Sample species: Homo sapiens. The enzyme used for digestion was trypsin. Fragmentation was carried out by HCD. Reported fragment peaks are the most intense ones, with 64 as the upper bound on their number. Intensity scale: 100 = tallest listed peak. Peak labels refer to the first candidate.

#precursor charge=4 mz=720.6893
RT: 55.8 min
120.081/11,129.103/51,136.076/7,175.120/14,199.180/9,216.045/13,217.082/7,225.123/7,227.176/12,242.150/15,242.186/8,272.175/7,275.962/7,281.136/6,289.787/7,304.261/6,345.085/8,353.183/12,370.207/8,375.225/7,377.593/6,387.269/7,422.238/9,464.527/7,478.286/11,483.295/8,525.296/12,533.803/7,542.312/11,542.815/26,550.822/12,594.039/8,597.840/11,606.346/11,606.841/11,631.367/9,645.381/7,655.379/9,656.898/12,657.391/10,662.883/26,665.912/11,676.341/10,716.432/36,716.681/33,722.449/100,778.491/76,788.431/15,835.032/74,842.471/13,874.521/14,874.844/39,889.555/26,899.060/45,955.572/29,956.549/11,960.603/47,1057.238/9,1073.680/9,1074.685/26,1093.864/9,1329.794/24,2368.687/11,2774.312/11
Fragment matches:
  120.081 imm. F
  175.120 y1
  199.180 int(LI-CO)
  217.082 int(SE)
  227.176 int(LI)
  242.150 int(LQ)
  242.186 b2
  370.207 int(LQQ)
  387.269 y3
  478.286 b8^2+
  483.295 int(LQQL)
  533.803 b9-NH3^2+
  542.312 b9^2+
  606.346 b10^2+
  656.898 y11-NH3^2+
  662.883 b11^2+
  716.432 prec-NH3^4+
  716.681 prec-NH3^4+ isotope
  778.491 y13^2+
  835.032 y14^2+
  842.471 b7
  889.555 y7
  899.060 y15^2+
  955.572 b8
  960.603 y8
  1073.680 y9
  1329.794 y11
Top candidate: IKQKQSELQQLILQQIAFKNLVLR
P(correct): 0.99
Mods: none; Calculated mass: 2878.7120 Da; Share of listed intensity explained: 52%; Source protein: Transcription factor Dp family member 3 (TFDP3, Q5H9I0); Order taken from the database: I1-K2, Q3-E7, F18-L21, V22-L23